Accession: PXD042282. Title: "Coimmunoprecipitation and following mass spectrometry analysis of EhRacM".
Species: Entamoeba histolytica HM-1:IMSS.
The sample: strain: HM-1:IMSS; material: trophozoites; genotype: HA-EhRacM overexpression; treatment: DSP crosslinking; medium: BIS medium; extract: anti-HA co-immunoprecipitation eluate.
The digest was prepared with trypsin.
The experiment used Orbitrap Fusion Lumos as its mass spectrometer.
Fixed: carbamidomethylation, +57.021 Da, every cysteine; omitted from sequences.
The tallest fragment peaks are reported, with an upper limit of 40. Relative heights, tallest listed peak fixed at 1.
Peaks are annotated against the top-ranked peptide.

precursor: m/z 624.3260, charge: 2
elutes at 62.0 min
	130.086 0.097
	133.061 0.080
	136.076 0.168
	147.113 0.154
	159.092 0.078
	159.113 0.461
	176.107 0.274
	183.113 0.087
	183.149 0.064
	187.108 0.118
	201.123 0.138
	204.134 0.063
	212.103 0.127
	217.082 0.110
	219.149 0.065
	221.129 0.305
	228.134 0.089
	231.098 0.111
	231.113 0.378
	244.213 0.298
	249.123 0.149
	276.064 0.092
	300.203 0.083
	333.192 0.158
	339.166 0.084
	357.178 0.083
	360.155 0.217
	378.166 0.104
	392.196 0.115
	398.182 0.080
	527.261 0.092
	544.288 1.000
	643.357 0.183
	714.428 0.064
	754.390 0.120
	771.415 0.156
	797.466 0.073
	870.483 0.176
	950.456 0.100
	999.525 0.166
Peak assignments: 130.09 is y1-NH3, 147.11 is y1, 159.09 is immonium W, 212.10 is internal-PN, 221.13 is a2, 228.13 is internal-VQ, 231.10 is internal-TE, 231.11 is b2-H2O, 249.12 is b2, 333.19 is y2, 339.17 is internal-EVQ-H2O, 357.18 is internal-EVQ, 360.16 is b3-H2O, 378.17 is b3, 398.18 is internal-PNW, 527.26 is y4-NH3, 544.29 is y4, 643.36 is y5, 754.39 is y6-NH3, 771.42 is y6, 870.48 is y7, 999.53 is y8
Rank 1: FTEVQVPNWK [0.99]
Monoisotopic mass: 1246.6346 Da
Error: +2.3 ppm
Explained intensity: 63%
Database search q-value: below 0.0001
Residues whose order the peaks leave open: F1-T2, P7-N8